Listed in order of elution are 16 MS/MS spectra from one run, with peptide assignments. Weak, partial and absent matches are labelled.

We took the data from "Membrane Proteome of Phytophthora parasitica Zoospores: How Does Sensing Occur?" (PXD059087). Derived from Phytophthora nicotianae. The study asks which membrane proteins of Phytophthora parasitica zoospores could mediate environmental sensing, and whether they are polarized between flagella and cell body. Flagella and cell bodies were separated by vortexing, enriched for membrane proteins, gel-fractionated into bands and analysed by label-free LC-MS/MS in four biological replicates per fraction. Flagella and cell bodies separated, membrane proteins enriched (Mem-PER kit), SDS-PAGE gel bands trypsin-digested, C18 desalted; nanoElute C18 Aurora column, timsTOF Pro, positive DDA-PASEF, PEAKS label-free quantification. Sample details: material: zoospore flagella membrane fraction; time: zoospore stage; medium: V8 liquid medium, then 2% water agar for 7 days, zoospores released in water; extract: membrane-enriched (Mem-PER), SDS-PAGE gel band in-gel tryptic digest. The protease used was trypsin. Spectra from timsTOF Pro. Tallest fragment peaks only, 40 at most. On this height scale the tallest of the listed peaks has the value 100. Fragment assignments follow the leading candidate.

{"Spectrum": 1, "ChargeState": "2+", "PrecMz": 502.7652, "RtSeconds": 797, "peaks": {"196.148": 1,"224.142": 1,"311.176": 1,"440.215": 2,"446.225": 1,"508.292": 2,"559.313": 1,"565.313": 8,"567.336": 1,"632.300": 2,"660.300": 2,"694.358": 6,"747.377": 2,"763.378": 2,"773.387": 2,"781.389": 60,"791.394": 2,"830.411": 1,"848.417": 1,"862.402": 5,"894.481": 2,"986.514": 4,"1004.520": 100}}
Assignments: no ion series assigned
Best candidate: no peptide assigned

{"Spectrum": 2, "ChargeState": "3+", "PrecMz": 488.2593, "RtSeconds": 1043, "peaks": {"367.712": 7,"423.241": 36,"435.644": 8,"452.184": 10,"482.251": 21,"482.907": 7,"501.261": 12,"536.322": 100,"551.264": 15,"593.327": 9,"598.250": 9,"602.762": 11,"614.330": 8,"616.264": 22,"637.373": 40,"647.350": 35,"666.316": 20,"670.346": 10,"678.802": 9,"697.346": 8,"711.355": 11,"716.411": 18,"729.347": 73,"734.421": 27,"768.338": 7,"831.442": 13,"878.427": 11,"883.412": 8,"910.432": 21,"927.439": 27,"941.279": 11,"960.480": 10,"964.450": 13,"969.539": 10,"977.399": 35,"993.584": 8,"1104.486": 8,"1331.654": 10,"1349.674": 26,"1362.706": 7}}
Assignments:
y(6)++	367.712
y(3)+	423.241
precursor-H2O+++	482.251
y(4)+	536.322
y(5)+	637.373
y(6)-H2O+	716.411
b(6)+	729.347
y(6)+	734.421
y(7)-H2O+	831.442
b(8)-NH3+	910.432
b(8)+	927.439
y(8)-NH3+	960.480
y(11)-H2O+	1331.654
y(11)+	1349.674
Best candidate: IKN[+0.9840]EQDPTLTFR (tentative, 45%) / IKNEQ[+0.9840]DPTLTFR (tentative, 40%)

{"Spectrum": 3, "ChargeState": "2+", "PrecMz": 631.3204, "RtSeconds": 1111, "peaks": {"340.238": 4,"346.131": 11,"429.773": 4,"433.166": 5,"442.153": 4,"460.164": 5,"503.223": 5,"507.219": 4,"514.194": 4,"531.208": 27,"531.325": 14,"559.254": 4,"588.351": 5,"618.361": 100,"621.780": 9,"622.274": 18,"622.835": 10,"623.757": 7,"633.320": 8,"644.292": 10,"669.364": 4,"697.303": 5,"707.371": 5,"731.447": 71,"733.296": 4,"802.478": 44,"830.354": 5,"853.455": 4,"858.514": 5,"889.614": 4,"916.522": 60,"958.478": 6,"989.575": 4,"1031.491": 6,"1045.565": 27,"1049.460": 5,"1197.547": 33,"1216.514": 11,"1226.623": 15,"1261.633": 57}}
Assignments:
b(3)+	346.131
b(4)-H2O+	442.153
b(4)+	460.164
b(5)+	531.208
y(5)+	531.325
y(6)+	618.361
b(6)+	644.292
y(7)+	731.447
y(8)+	802.478
y(9)+	916.522
y(10)+	1045.565
Best candidate: TDENALSSAVVR (confident, 99%)
Modified residues: none
Cleavages seen: 6 of 11
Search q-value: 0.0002

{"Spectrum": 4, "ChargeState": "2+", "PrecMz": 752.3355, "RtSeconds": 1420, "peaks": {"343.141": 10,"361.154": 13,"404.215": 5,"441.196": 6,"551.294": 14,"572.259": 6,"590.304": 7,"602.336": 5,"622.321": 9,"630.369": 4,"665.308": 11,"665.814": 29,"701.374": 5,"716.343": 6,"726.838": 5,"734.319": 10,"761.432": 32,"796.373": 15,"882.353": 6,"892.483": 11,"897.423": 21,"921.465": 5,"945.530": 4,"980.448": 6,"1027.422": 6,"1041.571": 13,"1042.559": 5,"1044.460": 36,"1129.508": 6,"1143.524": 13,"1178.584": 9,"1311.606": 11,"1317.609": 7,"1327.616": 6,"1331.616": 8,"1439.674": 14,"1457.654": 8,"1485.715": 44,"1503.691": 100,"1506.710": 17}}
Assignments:
b(3)-H2O+	343.141
b(3)+	361.154
y(3)+	404.215
y(4)+	551.294
y(9)++	572.259
y(5)+	622.321
y(10)++	665.308
y(6)+	796.373
b(7)+	882.353
y(7)+	897.423
y(8)-NH3+	1027.422
y(8)+	1044.460
y(9)+	1143.524
y(10)-H2O+	1311.606
Best candidate: SSWVM[+15.9949]TC[+71.0371]AFEQK (leaning, 75%)

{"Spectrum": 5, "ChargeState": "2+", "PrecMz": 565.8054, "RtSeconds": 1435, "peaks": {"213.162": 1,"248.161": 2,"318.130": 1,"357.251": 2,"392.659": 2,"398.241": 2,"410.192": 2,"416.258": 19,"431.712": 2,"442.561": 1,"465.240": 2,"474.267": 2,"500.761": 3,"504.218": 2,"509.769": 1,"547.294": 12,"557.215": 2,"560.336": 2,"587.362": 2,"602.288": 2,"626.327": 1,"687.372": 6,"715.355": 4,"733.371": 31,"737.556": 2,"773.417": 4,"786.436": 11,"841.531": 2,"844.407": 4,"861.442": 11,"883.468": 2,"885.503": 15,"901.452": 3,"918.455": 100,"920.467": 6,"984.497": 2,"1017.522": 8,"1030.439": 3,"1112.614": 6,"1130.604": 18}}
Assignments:
b(2)+	213.162
y(2)+	248.161
internal-WM	318.130
b(4)+	398.241
y(4)+	416.258
y(5)+	547.294
a(6)+	687.372
b(6)+	715.355
y(6)+	733.371
y(7)-NH3+	844.407
y(7)+	861.442
y(8)+	918.455
b(9)+	984.497
y(9)+	1017.522
precursor+	1130.604
Best candidate: LVGQWMPATK (confident, 99%)
Modified residues: none
Cleavages seen: 8 of 9
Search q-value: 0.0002

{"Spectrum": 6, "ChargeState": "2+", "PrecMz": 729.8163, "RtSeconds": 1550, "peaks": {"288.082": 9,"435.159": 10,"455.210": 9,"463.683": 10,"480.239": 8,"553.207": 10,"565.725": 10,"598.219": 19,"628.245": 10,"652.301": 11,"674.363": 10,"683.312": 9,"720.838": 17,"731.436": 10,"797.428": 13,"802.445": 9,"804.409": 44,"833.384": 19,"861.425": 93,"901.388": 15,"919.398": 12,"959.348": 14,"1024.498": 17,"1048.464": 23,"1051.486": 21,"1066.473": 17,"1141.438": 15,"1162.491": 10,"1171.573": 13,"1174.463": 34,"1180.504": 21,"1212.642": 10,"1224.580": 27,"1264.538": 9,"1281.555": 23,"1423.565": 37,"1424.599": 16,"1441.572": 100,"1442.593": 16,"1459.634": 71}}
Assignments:
b(3)+	288.082
b(4)+	435.159
b(5)+	598.219
y(8)+	804.409
y(9)+	861.425
y(10)+	1024.498
b(11)-H2O+	1048.464
b(11)+	1066.473
y(11)+	1171.573
Best candidate: N[+0.9840]GDFYGP[+15.9949]GGIASMR (doubtful, 30%) / N[+0.9840]GDFYGPGGIASM[+15.9949]R (doubtful, 25%)

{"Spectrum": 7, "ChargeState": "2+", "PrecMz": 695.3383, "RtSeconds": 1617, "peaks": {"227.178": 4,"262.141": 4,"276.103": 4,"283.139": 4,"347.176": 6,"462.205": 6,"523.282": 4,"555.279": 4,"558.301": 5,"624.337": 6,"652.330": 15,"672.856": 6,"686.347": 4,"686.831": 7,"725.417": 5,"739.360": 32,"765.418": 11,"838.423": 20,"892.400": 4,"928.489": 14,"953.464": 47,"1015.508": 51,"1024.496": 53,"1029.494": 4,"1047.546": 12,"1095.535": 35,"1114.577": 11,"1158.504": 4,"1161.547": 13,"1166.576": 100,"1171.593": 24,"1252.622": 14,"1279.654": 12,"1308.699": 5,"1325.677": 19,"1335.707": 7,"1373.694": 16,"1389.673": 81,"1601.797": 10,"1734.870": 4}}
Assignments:
y(2)+	262.141
b(3)+	276.103
b(5)+	462.205
y(5)+	652.330
precursor-H2O++	686.347
precursor-NH3++	686.831
y(6)+	765.418
y(7)+	928.489
y(8)+	1015.508
y(9)+	1114.577
y(10)+	1171.593
precursor+	1389.673
Best candidate: M[+15.9949]AGVSYLQYVN[+0.9840]K (leaning, 65%) / M[+15.9949]AGVSYLQ[+0.9840]YVNK (doubtful, 30%)

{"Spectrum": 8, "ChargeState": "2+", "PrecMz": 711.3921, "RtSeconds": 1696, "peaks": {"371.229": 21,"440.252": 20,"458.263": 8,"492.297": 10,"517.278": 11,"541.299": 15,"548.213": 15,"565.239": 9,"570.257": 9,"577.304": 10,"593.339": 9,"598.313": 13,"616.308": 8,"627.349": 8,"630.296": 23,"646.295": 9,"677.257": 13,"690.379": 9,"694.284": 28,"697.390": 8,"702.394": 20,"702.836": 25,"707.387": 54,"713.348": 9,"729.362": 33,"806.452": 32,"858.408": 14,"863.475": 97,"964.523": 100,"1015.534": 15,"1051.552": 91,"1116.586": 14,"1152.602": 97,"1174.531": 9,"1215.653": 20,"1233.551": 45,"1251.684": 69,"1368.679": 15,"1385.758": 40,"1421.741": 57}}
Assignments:
b(4)+	371.229
b(5)-H2O+	440.252
b(5)+	458.263
y(4)+	492.297
y(10)-H2O++	517.278
b(6)-H2O+	541.299
y(5)+	593.339
b(7)-H2O+	598.313
b(8)-H2O+	697.390
precursor-H2O++	702.394
y(6)+	707.387
y(7)+	806.452
y(8)+	863.475
y(9)+	964.523
y(10)+	1051.552
y(11)+	1152.602
y(12)+	1251.684
Best candidate: AVVTSTGVNTFLGR (confident, 99%)
Modified residues: none
Cleavages seen: 9 of 13
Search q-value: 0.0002

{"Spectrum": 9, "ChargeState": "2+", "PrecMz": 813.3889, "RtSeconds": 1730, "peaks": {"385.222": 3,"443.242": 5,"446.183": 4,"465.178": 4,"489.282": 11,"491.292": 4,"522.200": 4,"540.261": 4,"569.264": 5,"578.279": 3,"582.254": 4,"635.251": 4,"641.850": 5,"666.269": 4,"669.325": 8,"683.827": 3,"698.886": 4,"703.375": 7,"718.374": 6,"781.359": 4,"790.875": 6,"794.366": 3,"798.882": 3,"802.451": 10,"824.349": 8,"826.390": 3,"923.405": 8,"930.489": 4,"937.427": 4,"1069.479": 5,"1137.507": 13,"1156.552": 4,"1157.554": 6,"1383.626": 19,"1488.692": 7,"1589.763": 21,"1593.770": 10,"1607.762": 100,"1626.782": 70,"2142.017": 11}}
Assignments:
y(3)-NH3+	385.222
y(4)+	489.282
y(6)+	703.375
y(7)+	802.451
b(7)+	824.349
b(8)+	923.405
y(8)+	930.489
b(10)+	1137.507
y(12)+	1383.626
Best candidate: EIDISNQVDVSNLR plus an aluminium ion in place of three protons (+23.958 Da), site not determined (tentative, 40%)

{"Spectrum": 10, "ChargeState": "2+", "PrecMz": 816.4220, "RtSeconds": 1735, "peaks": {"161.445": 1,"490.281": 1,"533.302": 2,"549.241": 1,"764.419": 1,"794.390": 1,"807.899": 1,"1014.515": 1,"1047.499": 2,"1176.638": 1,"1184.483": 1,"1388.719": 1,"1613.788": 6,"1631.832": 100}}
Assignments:
y(5)+	533.302
precursor-NH3++	807.899
y(10)+	1047.499
precursor+	1631.832
Best candidate: FPVLQQ[+0.9840]AQDATGVEK (doubtful, 30%) / FPVLQQAQ[+0.9840]DATGVEK (doubtful, 25%)

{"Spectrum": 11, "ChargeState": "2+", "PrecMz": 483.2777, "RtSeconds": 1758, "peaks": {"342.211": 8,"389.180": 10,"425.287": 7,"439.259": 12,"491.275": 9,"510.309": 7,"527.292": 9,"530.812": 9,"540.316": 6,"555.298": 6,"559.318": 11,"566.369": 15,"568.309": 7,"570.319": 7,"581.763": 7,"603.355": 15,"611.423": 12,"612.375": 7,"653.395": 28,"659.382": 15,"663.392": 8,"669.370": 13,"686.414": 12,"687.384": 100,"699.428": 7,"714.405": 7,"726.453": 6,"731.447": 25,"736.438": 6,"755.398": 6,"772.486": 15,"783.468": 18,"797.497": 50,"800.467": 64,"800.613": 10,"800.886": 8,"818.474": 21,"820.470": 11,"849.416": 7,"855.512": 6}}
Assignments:
b(5)+	559.318
y(6)+	603.355
b(7)-H2O+	669.370
b(7)+	687.384
y(7)-NH3+	714.405
y(7)+	731.447
b(8)+	800.467
y(8)+	818.474
Best candidate: FSKPVAGLF (confident, 99%)
Modified residues: none
Cleavages seen: 6 of 8
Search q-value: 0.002

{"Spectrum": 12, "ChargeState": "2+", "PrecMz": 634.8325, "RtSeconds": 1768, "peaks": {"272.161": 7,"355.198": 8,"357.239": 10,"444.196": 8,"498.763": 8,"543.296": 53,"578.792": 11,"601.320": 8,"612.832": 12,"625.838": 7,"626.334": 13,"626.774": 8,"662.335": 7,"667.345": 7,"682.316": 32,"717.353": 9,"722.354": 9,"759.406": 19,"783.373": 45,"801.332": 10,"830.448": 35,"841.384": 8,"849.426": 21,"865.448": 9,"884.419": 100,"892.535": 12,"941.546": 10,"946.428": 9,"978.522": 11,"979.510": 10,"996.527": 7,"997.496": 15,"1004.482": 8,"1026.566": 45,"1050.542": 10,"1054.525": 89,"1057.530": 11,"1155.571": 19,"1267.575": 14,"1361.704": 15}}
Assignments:
b(3)+	272.161
y(6)+	682.316
y(7)+	783.373
y(8)+	884.419
y(9)+	997.496
y(10)+	1054.525
y(11)+	1155.571
Best candidate: LTGITTYFAD[-18.0106]GK (leaning, 80%)

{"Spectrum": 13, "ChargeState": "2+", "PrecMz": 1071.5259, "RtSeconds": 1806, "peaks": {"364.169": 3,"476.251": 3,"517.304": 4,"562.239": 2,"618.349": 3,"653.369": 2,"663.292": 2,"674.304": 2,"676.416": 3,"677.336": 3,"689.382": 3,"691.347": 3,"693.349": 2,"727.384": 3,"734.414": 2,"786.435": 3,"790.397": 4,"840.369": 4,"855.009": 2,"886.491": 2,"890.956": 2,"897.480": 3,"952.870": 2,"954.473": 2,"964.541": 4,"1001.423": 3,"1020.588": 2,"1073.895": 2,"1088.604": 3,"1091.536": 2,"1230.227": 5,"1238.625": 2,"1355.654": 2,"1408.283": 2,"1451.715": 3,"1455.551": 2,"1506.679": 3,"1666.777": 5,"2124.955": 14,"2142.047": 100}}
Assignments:
b(4)+	476.251
y(4)+	517.304
y(5)+	618.349
b(6)-NH3+	674.304
y(6)+	689.382
b(6)+	691.347
b(7)+	790.397
y(17)++	954.473
y(9)+	1091.536
y(13)+	1451.715
b(14)-H2O+	1506.679
y(15)+	1666.777
precursor+	2142.047
Best candidate: YAQLNTVSSSWTDATLQQ[+0.9840]K (tentative, 45%) / YAQLNTVSSSWTDATLQ[+0.9840]QK (tentative, 40%)

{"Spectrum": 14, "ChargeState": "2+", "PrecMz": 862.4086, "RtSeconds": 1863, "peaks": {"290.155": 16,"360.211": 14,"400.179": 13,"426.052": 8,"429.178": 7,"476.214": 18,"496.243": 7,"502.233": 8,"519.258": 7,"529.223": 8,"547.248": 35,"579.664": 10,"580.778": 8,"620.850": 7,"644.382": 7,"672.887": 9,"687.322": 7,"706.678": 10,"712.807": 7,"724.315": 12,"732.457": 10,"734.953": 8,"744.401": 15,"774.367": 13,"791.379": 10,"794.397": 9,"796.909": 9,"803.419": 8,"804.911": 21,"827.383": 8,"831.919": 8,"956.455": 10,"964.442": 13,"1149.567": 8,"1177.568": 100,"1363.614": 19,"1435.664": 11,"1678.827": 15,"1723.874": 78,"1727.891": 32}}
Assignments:
b(3)+	290.155
b(5)+	476.214
a(6)+	519.258
b(6)+	547.248
y(9)-NH3++	580.778
y(13)++	791.379
y(9)+	1177.568
y(11)+	1363.614
Best candidate: AAFAN[+0.9840]APSSYYEYIR (tentative, 55%)

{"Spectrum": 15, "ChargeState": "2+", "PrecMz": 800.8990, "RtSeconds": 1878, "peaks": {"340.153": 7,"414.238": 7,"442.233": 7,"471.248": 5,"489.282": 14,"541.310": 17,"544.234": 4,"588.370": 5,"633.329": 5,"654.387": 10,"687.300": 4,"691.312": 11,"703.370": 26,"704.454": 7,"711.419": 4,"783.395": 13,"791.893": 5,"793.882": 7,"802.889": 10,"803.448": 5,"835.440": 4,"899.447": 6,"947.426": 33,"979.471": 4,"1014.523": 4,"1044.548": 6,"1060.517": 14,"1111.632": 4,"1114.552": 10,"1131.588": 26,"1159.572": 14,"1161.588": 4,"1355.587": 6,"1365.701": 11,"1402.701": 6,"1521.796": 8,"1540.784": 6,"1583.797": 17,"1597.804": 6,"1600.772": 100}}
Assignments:
a(5)+	414.238
b(5)+	442.233
b(6)+	541.310
b(7)+	654.387
y(6)+	691.312
b(8)+	711.419
precursor-H2O++	791.893
y(9)+	947.426
y(10)+	1060.517
y(11)+	1159.572
Best candidate: AGVDVVLGAQWGDEGK (fairly confident, 90%)
Modified residues: none
Cleavages seen: 5 of 15
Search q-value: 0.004

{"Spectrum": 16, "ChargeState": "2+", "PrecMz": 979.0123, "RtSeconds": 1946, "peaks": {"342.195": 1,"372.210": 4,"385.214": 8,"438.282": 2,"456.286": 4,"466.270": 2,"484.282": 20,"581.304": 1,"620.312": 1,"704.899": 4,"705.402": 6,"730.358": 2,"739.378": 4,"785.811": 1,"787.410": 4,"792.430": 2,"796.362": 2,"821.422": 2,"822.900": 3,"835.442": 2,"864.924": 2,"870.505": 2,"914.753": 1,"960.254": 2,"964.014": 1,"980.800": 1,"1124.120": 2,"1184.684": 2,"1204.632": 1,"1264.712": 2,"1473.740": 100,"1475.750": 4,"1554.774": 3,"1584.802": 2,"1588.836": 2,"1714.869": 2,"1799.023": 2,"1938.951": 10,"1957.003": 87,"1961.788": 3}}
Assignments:
b(4)+	385.214
a(5)+	456.286
b(5)-H2O+	466.270
b(5)+	484.282
y(7)+	796.362
y(11)+	1204.632
y(14)+	1473.740
y(15)-H2O+	1554.774
y(17)+	1714.869
precursor+	1957.003
Best candidate: ELAAVPN[+0.9840]GPVVIDNSSAFR (tentative, 50%)